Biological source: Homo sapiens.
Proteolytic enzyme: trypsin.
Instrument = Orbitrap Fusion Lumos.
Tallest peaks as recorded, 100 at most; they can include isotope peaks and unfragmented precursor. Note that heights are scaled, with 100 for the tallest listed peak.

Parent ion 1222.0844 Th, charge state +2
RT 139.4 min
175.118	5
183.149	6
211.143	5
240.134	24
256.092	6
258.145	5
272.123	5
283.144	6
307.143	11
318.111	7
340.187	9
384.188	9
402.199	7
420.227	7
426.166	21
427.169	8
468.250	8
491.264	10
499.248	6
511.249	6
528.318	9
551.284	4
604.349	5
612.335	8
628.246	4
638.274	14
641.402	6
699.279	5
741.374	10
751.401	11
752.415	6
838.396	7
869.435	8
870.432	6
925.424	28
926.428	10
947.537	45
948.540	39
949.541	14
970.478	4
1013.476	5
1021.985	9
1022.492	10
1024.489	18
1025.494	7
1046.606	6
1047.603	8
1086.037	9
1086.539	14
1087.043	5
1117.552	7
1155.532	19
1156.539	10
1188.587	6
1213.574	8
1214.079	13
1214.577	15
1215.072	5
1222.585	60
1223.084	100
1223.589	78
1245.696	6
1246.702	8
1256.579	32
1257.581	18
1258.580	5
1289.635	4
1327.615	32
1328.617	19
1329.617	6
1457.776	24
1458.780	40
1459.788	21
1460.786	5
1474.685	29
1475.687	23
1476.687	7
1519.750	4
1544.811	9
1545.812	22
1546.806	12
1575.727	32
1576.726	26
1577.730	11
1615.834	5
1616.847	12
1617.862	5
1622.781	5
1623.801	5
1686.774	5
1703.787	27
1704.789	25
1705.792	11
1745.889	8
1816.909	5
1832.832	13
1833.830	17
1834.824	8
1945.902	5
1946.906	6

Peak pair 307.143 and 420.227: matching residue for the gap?
Difference 113.084, in line with leucine or isoleucine (L/I) (residue mass 113.084).

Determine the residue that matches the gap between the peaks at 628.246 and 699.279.
A gap of 71.033 fits alanine (A), residue mass 71.037.

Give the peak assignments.
y8 at 947.537, y13 M+1 at 1458.780, y8 M+1 at 948.540, y13 at 1457.776, b3 at 426.166, y13 M+2 at 1459.788, precursor-NH3++ M+2 at 1214.577, y8 M+2 at 949.541, precursor-NH3++ M+1 at 1214.079, y2 at 307.143, y4 at 491.264, y14 at 1544.811, int. PVFLA at 528.318, y11 M+1 at 1246.702, y9 M+1 at 1047.603, b3 M+1 at 427.169, precursor-NH3++ at 1213.574, y3 at 420.227, int. DMA at 318.111, y9 at 1046.606, int. PVFLAL at 641.402, int. PDAQV at 511.249, a2 at 283.144, y11 at 1245.696, int. AAE at 272.123, y13 M+3 at 1460.786, b6 at 699.279, y5 at 604.349, precursor-NH3++ M+3 at 1215.072, b5 at 628.246

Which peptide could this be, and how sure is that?
FYDMAAEASPDAQVPVFLALC[+57.0215]K
Match confidence: confident, 99%
Lower-ranked matches: nothing close

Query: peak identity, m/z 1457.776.
The peak at m/z 1457.776 is y13: the last 13 residues (PDAQVPVFLALCK), charge 1+.